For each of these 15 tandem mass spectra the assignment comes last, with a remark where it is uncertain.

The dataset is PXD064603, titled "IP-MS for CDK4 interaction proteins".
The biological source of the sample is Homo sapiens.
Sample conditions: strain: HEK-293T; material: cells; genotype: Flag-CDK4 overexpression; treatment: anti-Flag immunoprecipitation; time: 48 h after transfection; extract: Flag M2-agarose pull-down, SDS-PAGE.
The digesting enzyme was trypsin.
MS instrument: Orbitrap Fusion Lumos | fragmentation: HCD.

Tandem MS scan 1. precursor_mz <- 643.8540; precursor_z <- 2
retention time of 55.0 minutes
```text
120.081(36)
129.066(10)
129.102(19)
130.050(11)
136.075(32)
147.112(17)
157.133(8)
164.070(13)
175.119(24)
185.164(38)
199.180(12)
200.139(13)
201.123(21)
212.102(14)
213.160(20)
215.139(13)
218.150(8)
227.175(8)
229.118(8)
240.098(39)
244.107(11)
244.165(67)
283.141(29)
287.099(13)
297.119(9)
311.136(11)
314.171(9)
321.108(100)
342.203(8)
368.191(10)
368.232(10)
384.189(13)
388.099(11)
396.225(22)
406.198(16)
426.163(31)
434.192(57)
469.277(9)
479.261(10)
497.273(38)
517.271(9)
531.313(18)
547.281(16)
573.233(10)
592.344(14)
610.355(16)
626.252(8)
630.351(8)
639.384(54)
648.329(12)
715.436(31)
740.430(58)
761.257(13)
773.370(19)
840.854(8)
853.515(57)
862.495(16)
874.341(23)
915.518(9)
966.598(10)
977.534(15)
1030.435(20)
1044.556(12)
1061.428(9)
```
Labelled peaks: y(1)+ at 147.112, y(2)+ at 244.165, y(6)+ at 639.384, y(7)+ at 740.430, y(8)+ at 853.515, y(9)+ at 966.598, b(2)+ at 321.108, b(3)+ at 434.192, b(4)+ at 547.281, b(5)+ at 648.329, y(1)-H2O+ at 129.102, a(1)+ at 164.070, a(3)+ at 406.198, int. PNA at 283.141, int. TPNA at 384.189, int. PNAI at 396.225, imm Y at 136.075
Match: (fo)-YEILTPNAIPK 85%; or another sequence or form 15%
PTMs: formylation on the N-terminus
Error: +1.3 ppm

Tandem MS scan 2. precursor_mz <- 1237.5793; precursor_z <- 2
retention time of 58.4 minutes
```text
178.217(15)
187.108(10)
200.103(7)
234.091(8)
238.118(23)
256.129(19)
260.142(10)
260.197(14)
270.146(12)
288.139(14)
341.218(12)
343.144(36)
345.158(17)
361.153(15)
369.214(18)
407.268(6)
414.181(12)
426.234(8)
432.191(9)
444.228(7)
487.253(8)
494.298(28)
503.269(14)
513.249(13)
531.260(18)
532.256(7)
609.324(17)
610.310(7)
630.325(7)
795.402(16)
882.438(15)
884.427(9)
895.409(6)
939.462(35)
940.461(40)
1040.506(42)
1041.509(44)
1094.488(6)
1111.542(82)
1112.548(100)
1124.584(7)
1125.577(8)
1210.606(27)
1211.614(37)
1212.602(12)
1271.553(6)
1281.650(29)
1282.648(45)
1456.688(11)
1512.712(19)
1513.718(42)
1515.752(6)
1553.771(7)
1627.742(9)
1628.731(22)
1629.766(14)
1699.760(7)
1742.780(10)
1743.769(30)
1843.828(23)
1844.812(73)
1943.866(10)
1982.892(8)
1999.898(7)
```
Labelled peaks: y(13)+ at 1456.688, y(14)+ at 1513.718, y(15)+ at 1628.731, y(16)+ at 1743.769, y(17)+ at 1844.812, y(18)+ at 1943.866, b(2)+ at 187.108, b(3)+ at 361.153, b(5)+ at 531.260, b(6)+ at 630.325, y(19)-H2O+ at 1982.892, b(3)-H2O+ at 343.144, b(5)-H2O+ at 513.249, int. C(pam)LG at 345.158, int. SC(pam)LG at 432.191, int. C(pam)LGV at 444.228
Match: VSC(pam)LGVTDDGM(ox)AVATGSWDSFLR 35%; or VSC(pam)LGVTDDGMAVATGSW(ox)DSFLR 5%; or another sequence or form 60%

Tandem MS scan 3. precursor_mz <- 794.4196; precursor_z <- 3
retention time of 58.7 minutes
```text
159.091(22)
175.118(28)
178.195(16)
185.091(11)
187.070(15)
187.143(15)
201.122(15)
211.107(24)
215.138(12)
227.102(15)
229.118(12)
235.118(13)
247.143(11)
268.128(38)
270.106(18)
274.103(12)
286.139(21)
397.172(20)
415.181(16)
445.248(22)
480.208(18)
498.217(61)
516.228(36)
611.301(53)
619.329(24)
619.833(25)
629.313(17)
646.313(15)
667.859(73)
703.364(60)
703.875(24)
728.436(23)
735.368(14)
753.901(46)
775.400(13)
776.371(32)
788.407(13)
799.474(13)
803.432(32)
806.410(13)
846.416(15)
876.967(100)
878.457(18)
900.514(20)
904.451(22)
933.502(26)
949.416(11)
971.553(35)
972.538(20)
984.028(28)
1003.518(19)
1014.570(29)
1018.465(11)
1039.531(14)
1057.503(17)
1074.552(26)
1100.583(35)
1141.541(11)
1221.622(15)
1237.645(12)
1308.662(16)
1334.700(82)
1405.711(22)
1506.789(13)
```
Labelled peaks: y(1)+ at 175.118, y(4)+ at 445.248, y(7)+ at 728.436, y(8)+ at 799.474, y(9)+ at 900.514, y(10)+ at 971.553, y(11)+ at 1100.583, y(12)+ at 1237.645, y(12)++ at 619.329, y(13)+ at 1334.700, y(13)++ at 667.859, y(14)++ at 703.364, y(15)+ at 1506.789, y(15)++ at 753.901, y(16)++ at 803.432, y(17)++ at 876.967, y(18)++ at 933.502, y(19)++ at 984.028, b(2)+ at 229.118, b(3)+ at 286.139, b(4)+ at 415.181, b(5)+ at 516.228, b(6)+ at 629.313, b(7)+ at 776.371, y(20)-H2O++ at 1039.531, b(2)-H2O+ at 211.107, b(3)-H2O+ at 268.128, b(4)-H2O+ at 397.172, b(5)-H2O+ at 498.217, b(6)-H2O+ at 611.301, a(2)+ at 201.122, precursor-H2O+++ at 788.407, int. GE at 187.070, int. TI-CO at 187.143, int. TI at 215.138, int. PH at 235.118, int. FV at 247.143, int. SGE at 274.103, y(12)++ isotope at 619.833
Match: (fo)-ISGETIFVTAPHEATAGIIGVNR 90%
PTMs: formylation on the N-terminus
Error: -0.7 ppm

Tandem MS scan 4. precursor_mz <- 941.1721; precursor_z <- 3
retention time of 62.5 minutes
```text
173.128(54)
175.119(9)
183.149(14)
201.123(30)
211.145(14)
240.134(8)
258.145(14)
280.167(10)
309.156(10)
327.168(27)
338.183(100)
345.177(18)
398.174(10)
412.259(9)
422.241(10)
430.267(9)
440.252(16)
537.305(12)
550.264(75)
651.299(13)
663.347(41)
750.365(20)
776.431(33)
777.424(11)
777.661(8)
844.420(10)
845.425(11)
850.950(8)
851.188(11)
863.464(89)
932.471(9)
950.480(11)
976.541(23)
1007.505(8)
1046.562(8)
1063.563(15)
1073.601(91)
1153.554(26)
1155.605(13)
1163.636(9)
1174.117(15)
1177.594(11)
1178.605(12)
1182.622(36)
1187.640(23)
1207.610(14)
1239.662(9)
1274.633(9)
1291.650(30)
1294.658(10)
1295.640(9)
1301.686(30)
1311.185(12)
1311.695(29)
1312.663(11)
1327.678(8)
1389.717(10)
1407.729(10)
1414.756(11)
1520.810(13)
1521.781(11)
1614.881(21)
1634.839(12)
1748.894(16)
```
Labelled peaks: y(1)+ at 175.119, y(2)+ at 338.183, y(4)+ at 550.264, y(5)+ at 663.347, y(6)+ at 776.431, y(7)+ at 863.464, y(8)+ at 976.541, y(9)+ at 1073.601, y(9)++ at 537.305, y(10)+ at 1187.640, y(11)+ at 1301.686, y(12)+ at 1414.756, y(14)+ at 1614.881, y(20)++ at 1182.622, y(23)++ at 1311.185, b(2)+ at 201.123, b(3)+ at 258.145, b(4)+ at 345.177, b(11)+ at 1207.610, b(12)+ at 1294.658, b(13)+ at 1407.729, b(14)+ at 1520.810, b(15)+ at 1634.839, b(16)+ at 1748.894, y(20)-NH3++ at 1174.117, b(3)-H2O+ at 240.134, b(4)-H2O+ at 327.168, b(5)-H2O+ at 440.252, b(13)-H2O+ at 1389.717, a(2)+ at 173.128, int. LP-CO at 183.149, int. LP at 211.145, int. PC(pam)LEHV at 750.365, y(23)++ isotope at 1311.695
Match: SIGSLPC(pam)LEHVSLLNNPLSIIPDYR 70%; or another sequence or form 30%

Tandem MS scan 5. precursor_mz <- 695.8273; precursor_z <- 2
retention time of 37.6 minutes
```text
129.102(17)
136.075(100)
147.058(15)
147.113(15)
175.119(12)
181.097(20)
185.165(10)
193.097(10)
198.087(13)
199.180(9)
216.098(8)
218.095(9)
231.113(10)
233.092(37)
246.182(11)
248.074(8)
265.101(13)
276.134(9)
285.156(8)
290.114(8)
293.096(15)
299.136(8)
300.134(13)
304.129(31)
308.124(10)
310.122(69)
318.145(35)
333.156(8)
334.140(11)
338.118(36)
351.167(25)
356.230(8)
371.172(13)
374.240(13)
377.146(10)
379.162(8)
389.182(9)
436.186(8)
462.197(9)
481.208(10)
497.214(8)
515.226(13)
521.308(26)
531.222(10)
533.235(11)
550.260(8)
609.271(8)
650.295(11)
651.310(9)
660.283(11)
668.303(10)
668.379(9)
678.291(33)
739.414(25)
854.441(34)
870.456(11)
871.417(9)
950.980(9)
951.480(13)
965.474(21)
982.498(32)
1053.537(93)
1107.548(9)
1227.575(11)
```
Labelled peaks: y(1)+ at 147.113, y(2)+ at 246.182, y(3)+ at 374.240, y(4)+ at 521.308, y(5)+ at 668.379, y(6)+ at 739.414, y(7)+ at 854.441, y(8)+ at 982.498, y(9)+ at 1053.537, y(10)+ at 1227.575, b(2)+ at 338.118, y(1)-H2O+ at 129.102, y(3)-H2O+ at 356.230, y(8)-NH3+ at 965.474, a(2)+ at 310.122, int. FQ at 276.134, int. DAF at 334.140, int. QDAF at 462.197, int. DAFF at 481.208, imm Y at 136.075
Match: YC(pam)AQDAFFQVK 90%
PTMs: propionamide on C2
Error: +1.0 ppm

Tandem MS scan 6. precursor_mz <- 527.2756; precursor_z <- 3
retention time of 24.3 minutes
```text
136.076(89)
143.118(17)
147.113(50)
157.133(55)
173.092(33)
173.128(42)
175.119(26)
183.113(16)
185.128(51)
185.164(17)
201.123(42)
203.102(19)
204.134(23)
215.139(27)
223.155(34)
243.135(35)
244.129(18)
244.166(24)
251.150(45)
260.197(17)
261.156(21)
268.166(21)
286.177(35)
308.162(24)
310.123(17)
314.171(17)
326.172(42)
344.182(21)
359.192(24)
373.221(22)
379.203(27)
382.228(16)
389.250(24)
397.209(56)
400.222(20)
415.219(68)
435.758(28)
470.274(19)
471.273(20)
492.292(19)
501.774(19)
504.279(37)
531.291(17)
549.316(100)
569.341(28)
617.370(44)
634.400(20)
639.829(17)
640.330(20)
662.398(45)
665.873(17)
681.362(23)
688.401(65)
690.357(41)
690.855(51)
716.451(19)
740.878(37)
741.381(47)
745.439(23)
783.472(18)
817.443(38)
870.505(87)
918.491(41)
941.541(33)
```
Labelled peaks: y(1)+ at 147.113, y(2)+ at 260.197, y(8)++ at 501.774, y(10)++ at 639.829, y(11)++ at 690.357, y(12)++ at 740.878, b(2)+ at 201.123, b(2)-H2O+ at 183.113, a(2)+ at 173.128, imm Y at 136.076, y(10)++ isotope at 640.330, y(11)++ isotope at 690.855, y(12)++ isotope at 741.381
Match: VTTFEH(cam)QYVSAIK 65%; or another sequence or form 35%

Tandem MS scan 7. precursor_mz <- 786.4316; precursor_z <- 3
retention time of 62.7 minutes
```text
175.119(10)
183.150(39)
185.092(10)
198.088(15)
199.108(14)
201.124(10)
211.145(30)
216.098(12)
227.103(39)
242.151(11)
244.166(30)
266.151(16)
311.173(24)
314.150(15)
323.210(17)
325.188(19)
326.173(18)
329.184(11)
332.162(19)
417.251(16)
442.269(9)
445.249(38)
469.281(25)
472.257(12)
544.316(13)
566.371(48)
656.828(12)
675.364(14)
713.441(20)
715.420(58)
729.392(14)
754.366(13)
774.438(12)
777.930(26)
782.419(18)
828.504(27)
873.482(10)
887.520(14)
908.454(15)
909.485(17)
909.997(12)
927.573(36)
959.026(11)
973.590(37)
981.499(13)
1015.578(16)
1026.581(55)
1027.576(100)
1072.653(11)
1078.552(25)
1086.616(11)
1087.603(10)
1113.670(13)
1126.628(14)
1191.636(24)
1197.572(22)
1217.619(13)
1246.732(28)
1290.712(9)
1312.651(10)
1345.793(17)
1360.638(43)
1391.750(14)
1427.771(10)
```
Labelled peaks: y(2)+ at 244.166, y(6)+ at 715.420, y(7)+ at 828.504, y(8)+ at 927.573, y(10)+ at 1113.670, b(2)+ at 242.151, b(13)-H2O+ at 1312.651
Match: QLASLLEGTSDQSVVIPNLFPK with an M+1 precursor 90%
PTMs: none

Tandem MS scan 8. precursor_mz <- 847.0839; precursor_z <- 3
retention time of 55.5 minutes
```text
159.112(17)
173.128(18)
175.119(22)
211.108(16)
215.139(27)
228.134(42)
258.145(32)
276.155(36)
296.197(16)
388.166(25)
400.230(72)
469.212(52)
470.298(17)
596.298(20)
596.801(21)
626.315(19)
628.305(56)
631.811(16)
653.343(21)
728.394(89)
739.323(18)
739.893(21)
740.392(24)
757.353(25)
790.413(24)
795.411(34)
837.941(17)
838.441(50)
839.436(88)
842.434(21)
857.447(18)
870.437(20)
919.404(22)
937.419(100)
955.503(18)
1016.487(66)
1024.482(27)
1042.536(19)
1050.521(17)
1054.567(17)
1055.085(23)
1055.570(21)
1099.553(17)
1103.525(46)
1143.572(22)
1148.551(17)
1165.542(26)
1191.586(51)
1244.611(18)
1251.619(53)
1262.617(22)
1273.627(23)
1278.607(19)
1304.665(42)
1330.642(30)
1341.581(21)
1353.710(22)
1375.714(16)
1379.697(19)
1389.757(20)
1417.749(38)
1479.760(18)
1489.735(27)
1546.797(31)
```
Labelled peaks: y(1)+ at 175.119, y(3)+ at 400.230, y(6)+ at 739.323, y(8)+ at 937.419, y(8)++ at 469.212, y(10)+ at 1165.542, y(11)+ at 1278.607, b(2)+ at 228.134, b(3)+ at 388.166, b(12)+ at 1489.735, y(8)-H3PO4+ at 839.436, y(8)-H2O+ at 919.404, b(2)-NH3+ at 211.108, b(10)-NH3+ at 1244.611, int. DLKL at 470.298
Match: LNC(cam)FLEQDLKLDIPTGTT(ph)PQR 70%; or LNC(cam)FLEQDLKLDIPTGT(ph)TPQR 20%; or another sequence or form 10%

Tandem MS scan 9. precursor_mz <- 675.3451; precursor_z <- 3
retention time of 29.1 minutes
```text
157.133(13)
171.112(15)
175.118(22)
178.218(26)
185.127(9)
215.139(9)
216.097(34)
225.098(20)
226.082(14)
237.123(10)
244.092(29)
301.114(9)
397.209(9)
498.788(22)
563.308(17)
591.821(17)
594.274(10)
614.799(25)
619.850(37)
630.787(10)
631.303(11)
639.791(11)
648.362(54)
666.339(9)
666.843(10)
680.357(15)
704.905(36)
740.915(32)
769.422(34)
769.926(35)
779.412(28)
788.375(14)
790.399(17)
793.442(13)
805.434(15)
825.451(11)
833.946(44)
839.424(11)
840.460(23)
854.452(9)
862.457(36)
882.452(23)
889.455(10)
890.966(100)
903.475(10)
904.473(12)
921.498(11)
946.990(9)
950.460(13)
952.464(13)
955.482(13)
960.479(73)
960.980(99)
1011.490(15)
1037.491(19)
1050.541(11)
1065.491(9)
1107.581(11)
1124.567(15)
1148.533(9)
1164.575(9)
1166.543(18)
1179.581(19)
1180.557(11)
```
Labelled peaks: y(1)+ at 175.118, y(8)+ at 840.460, y(9)++ at 498.788, y(10)++ at 591.821, y(11)++ at 648.362, y(12)++ at 704.905, y(13)++ at 769.422, y(14)++ at 833.946, y(15)++ at 890.966, y(16)++ at 955.482, b(2)+ at 244.092, y(15)-NH3++ at 882.452, b(2)-H2O+ at 226.082, b(9)-H2O+ at 1166.543, a(2)+ at 216.097, y(13)++ isotope at 769.926
Match: NENEEILE(cam)RPAQLANAR 65%; or another sequence or form 35%

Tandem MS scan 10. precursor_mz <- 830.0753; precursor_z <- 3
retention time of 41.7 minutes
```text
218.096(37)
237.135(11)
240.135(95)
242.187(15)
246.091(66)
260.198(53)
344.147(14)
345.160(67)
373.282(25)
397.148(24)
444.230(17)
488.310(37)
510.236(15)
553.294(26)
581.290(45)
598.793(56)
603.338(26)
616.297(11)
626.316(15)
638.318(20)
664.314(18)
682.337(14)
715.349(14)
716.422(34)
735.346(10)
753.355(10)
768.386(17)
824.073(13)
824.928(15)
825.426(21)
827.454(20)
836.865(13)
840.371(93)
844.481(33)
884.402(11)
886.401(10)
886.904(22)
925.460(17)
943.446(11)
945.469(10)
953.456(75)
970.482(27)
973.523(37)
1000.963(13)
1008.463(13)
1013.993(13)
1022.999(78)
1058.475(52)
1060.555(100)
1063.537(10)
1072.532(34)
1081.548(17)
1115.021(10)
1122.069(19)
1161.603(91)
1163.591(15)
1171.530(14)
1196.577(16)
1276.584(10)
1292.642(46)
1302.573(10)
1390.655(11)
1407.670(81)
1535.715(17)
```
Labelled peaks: y(2)+ at 260.198, y(3)+ at 373.282, y(4)+ at 488.310, y(5)+ at 603.338, y(6)+ at 716.422, y(7)+ at 844.481, y(8)+ at 973.523, y(9)+ at 1060.555, y(10)+ at 1161.603, y(11)+ at 1292.642, y(12)+ at 1407.670, y(13)++ at 768.386, y(14)++ at 824.928, y(18)++ at 1022.999, y(19)++ at 1072.532, y(20)++ at 1122.069, b(2)+ at 246.091, b(3)+ at 345.160, b(4)+ at 444.230, b(5)+ at 581.290, b(8)+ at 840.371, b(9)+ at 953.456, b(10)+ at 1081.548, b(11)+ at 1196.577, b(11)++ at 598.793, b(12)++ at 664.314, b(16)++ at 886.904, b(17)++ at 943.446, b(18)++ at 1000.963, b(19)++ at 1058.475, b(20)++ at 1115.021, y(2)-H2O+ at 242.187, y(7)-NH3+ at 827.454, y(12)-NH3+ at 1390.655, y(17)-H2O++ at 945.469, y(18)-H2O++ at 1013.993, b(10)-H2O+ at 1063.537, a(2)+ at 218.096, a(5)+ at 553.294, a(9)+ at 925.460, precursor-H2O+++ at 824.073, int. VH at 237.135, int. LDD at 344.147, int. HGSD at 397.148, y(14)++ isotope at 825.426
Match: AC(pam)VVHGSDLKDMTSEQLDDILK 75%; or another sequence or form 25%

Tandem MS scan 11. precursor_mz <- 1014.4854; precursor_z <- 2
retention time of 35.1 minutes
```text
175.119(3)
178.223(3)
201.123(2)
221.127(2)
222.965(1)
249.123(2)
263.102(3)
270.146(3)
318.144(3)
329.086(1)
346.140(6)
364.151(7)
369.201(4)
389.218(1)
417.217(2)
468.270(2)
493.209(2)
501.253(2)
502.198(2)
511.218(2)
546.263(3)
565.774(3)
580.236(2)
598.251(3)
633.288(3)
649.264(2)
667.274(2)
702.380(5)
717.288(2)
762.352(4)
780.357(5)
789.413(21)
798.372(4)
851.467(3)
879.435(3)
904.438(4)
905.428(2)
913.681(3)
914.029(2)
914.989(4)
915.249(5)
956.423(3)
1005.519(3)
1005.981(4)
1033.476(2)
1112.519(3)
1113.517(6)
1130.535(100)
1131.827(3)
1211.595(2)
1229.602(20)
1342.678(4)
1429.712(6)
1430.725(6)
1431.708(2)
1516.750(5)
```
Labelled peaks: y(1)+ at 175.119, y(3)+ at 369.201, y(4)+ at 468.270, y(6)+ at 702.380, y(7)+ at 789.413, y(8)+ at 904.438, y(9)+ at 1033.476, y(10)+ at 1130.535, y(10)++ at 565.774, y(11)+ at 1229.602, y(12)+ at 1342.678, y(13)+ at 1429.712, y(14)+ at 1516.750, b(2)+ at 263.102, b(3)+ at 364.151, b(4)+ at 511.218, b(5)+ at 598.251, b(7)+ at 798.372, b(14)++ at 780.357, y(10)-H2O+ at 1112.519, y(10)-NH3+ at 1113.517, y(11)-H2O+ at 1211.595, b(3)-H2O+ at 346.140, b(4)-H2O+ at 493.209, b(5)-H2O+ at 580.236, b(6)-H2O+ at 667.274, b(8)-H2O+ at 879.435, int. SL at 201.123, int. TF-CO at 221.127, int. TF at 249.123, y(13)+ isotope at 1430.725
Match: FDTFSSLVPEDSPHVGHR with an M+1 precursor 99%
PTMs: none

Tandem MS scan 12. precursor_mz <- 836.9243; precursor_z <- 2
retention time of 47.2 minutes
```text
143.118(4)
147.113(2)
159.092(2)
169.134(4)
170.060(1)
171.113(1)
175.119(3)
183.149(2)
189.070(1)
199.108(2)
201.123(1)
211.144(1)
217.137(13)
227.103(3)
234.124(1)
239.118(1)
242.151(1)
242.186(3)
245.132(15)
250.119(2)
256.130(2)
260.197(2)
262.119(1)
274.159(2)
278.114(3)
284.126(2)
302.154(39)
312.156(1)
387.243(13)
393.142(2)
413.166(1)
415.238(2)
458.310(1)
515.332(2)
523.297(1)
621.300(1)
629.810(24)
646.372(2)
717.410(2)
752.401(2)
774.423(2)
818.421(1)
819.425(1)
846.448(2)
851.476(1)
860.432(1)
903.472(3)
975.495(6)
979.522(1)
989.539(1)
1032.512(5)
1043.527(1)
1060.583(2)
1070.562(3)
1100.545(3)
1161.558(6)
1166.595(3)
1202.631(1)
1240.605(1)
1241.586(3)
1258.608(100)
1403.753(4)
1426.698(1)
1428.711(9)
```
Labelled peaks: no ion series assigned
Match: unknown

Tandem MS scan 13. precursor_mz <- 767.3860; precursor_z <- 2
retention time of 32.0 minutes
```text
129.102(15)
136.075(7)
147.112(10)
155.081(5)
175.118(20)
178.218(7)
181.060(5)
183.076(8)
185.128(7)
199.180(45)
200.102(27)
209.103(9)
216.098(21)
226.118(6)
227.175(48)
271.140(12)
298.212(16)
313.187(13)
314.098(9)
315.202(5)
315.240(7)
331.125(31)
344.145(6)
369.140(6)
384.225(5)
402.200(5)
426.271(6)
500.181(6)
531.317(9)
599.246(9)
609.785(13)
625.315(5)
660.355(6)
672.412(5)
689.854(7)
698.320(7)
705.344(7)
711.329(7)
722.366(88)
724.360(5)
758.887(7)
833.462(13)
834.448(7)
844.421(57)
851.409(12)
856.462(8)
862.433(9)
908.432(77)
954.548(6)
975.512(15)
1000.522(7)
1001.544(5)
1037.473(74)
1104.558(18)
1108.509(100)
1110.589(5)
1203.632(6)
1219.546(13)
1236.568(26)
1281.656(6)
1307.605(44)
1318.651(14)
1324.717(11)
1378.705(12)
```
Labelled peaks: y(1)+ at 175.118, y(4)+ at 625.315, y(5)+ at 722.366, y(6)+ at 851.409, y(7)+ at 908.432, y(8)+ at 1037.473, y(9)+ at 1108.509, y(10)+ at 1236.568, y(11)+ at 1307.605, b(2)+ at 227.175, b(3)+ at 298.212, b(4)+ at 426.271, y(5)-NH3+ at 705.344, y(10)-NH3+ at 1219.546, y(10)-H2O++ at 609.785, a(2)+ at 199.180, int. LA at 185.128, int. AQ at 200.102, int. AQA at 271.140, int. LAQ at 313.187, int. LAQA at 384.225, imm Y at 136.075
Match: LLAQAEGEPC(pam)YIR 40%; or another sequence or form 60%

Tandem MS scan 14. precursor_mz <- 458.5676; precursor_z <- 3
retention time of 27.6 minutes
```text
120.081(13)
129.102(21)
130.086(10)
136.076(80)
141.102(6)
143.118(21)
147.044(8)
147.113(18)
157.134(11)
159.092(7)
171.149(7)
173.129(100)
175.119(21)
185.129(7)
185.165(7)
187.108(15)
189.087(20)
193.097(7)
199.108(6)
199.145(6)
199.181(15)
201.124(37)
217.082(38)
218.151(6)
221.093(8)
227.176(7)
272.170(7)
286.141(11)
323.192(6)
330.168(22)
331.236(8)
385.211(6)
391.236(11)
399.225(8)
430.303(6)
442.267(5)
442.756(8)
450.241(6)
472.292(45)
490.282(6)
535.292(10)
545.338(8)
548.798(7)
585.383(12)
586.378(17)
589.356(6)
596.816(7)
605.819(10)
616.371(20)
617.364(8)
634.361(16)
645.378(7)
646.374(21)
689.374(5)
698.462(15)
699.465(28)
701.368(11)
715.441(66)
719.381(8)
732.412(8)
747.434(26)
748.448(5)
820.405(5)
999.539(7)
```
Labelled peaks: y(1)+ at 147.113, y(3)+ at 391.236, y(5)+ at 535.292, y(6)+ at 634.361, y(8)++ at 442.756, y(9)+ at 999.539, y(10)++ at 548.798, y(12)++ at 605.819, b(2)+ at 221.093, y(1)-H2O+ at 129.102, y(1)-NH3+ at 130.086, y(12)-H2O++ at 596.816, a(2)+ at 193.097, imm F at 120.081, imm Y at 136.076
Match: YGGPN(deam)HIVGSPFK 98%
PTMs: deamidation on N5
Error: +2.5 ppm

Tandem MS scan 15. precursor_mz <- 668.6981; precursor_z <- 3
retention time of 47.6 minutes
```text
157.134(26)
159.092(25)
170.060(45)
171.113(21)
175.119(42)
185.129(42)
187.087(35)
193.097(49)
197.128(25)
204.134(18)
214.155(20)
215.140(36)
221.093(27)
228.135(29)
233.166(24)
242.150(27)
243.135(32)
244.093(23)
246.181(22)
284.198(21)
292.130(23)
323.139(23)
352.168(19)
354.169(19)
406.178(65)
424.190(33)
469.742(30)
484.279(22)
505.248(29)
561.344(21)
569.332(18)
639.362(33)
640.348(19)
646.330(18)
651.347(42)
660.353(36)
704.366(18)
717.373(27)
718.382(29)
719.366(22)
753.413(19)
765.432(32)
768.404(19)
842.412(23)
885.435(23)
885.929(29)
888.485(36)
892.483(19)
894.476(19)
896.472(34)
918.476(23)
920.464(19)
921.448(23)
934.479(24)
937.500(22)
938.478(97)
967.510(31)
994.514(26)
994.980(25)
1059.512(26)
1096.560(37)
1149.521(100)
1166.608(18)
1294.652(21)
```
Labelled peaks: y(1)+ at 175.119, y(5)+ at 639.362, y(8)+ at 938.478, y(8)++ at 469.742, y(10)+ at 1166.608, y(12)+ at 1294.652, y(13)++ at 704.366, b(2)+ at 185.129, b(3)+ at 284.198, y(4)-H2O+ at 484.279, y(4)-NH3++ at 243.135, y(8)-H2O+ at 920.464, y(8)-NH3+ at 921.448, y(18)-NH3++ at 937.500, a(2)+ at 157.134, int. AVA at 242.150, int. GAD at 244.093
Match: IAVALEIGADLPSN(deam)HVIDR 65%; or another sequence or form 35%